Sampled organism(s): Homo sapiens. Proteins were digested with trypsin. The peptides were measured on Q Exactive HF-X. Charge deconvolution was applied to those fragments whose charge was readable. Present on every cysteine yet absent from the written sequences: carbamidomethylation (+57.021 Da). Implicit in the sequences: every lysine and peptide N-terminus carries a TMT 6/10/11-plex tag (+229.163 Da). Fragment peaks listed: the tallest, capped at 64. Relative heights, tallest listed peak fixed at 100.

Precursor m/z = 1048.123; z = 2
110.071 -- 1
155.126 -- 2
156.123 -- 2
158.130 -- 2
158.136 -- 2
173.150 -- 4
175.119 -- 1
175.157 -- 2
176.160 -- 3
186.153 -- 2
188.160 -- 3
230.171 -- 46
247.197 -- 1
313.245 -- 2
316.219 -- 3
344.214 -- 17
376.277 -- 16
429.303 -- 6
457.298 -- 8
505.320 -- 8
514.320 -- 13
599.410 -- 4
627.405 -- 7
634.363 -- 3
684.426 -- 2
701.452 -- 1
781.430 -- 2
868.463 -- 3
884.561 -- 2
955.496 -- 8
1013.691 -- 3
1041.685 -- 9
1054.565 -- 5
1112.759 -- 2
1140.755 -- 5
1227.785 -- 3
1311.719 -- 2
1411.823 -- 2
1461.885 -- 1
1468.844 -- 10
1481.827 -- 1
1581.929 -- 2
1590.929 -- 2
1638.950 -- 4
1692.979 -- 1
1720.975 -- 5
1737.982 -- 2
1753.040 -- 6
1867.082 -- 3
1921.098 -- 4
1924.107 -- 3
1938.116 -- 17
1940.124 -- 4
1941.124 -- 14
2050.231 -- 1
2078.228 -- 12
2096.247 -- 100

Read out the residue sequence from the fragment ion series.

The precursor appears at m/z 1048.123 with charge 2+; its neutral mass is 2094.231 Da.

y-ion series, C-terminus onward, starting at 19.018 (water plus a proton):
y1 376.277: +357.259 = K(+229.16)
y2 505.320: +129.043 = E
y3 634.363: +129.043 = E
y4 781.430: +147.067 = F
y5 868.463: +87.033 = S
y6 955.496: +87.033 = S
y7 1054.565: +99.069 = V
y8 1411.823: +357.258 = K(+229.16)
y9 1468.844: +57.021 = G
y10 1581.929: +113.085 = L/I
y11 1638.950: +57.021 = G
From the final y ion to the full peptide (MH+): 456.29 = possibly A + R, or L/I + N, or Q + V, after taking off the terminal +229.16 (order not shown)

b series, reading in from the N-terminus, initial value a proton (1.007):
b1 344.214: +343.207 = N with the terminal +229.16
b2 457.298: +113.084 = L/I
b3 514.320: +57.022 = G
b4 627.405: +113.085 = L/I
b5 684.426: +57.021 = G
b6 1041.685: +357.259 = K(+229.16)
b7 1140.755: +99.070 = V
b8 1227.785: +87.030 = S
b10 1461.885: +234.100 = possibly A + Y, or F + S, or H + P (order not shown)
b11 1590.929: +129.044 = E
Between the last b ion and the whole peptide (MH+ - H2O): 486.30 = possibly E + K(+229.16) (order not shown)

The assignment is NLGIGKVSSFEEK, and calculation gives its mass as 2094.229 Da. The ladders do not distinguish L from I.

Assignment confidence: secure
Annotated peaks: 230.17 (cleaved tag), 316.22 (a1), 344.21 (b1), 376.28 (y1), 429.30 (a2), 457.30 (b2), 505.32 (y2), 514.32 (b3), 599.41 (a4), 627.41 (b4), 634.36 (y3), 684.43 (b5), 781.43 (y4), 868.46 (y5), 955.50 (y6), 1013.69 (a6), 1041.69 (b6), 1054.57 (y7), 1112.76 (a7), 1140.76 (b7), 1227.79 (b8), 1411.82 (y8), 1461.89 (b10), 1468.84 (y9), 1581.93 (y10), 1590.93 (b11), 1638.95 (y11)